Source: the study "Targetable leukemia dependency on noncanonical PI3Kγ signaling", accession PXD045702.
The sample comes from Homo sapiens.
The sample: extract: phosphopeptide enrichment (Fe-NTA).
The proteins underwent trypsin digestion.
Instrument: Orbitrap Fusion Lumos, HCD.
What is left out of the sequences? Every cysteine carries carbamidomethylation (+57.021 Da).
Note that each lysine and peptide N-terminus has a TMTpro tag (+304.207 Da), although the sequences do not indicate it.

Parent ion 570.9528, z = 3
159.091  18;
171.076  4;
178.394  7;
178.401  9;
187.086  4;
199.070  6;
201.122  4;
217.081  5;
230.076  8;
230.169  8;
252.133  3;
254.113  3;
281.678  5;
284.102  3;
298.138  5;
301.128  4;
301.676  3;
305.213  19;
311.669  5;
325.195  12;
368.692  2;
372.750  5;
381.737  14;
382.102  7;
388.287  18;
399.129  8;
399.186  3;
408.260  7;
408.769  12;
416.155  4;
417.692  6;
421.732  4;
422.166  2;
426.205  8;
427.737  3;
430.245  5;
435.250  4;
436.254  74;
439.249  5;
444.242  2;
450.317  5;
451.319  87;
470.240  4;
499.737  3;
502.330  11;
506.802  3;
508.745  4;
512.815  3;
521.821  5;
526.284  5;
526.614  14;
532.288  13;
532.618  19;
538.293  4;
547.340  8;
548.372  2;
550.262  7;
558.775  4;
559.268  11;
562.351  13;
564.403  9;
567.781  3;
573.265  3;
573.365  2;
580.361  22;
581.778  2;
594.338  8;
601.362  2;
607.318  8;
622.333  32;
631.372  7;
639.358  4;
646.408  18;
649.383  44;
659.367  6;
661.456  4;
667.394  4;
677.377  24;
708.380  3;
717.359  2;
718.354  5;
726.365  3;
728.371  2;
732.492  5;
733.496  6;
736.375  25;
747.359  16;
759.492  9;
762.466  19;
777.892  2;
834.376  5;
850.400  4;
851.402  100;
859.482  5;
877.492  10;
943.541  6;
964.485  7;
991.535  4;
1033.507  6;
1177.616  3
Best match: MWNDLS(ph)EK - secure, 99%
PTMs: phosphorylation on S6
Precursor mass error: +1.2 ppm
Matched intensity: 58%
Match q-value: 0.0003
From protein: Nucleolar transcription factor 1 (UBTF, P17480)
Residues the ladder does not order: none
Interpreted peaks:
- imm W, 159.09
- int(ND), 230.08
- y2-H2O²⁺, 281.68
- int(WN), 301.13
- whole tag, 305.21
- y3-H3PO4²⁺, 325.20
- y4-H3PO4²⁺, 381.74
- a1, 408.26
- int(WND), 416.16
- b1, 436.25
- y5-H3PO4²⁺, 439.25
- y1, 451.32
- parent-H3PO4³⁺, 538.29
- y2-H2O, 562.35
- y2, 580.36
- a2, 594.34
- b2, 622.33
- y3-H3PO4, 649.38
- a3, 708.38
- b3, 736.38
- y3, 747.36
- y4-H3PO4, 762.47
- b4-NH3, 834.38
- b4, 851.40
- y5-H3PO4, 877.49
- b5, 964.49
- y6-H3PO4, 991.54
- b6-H3PO4, 1033.51
- y7-H3PO4, 1177.62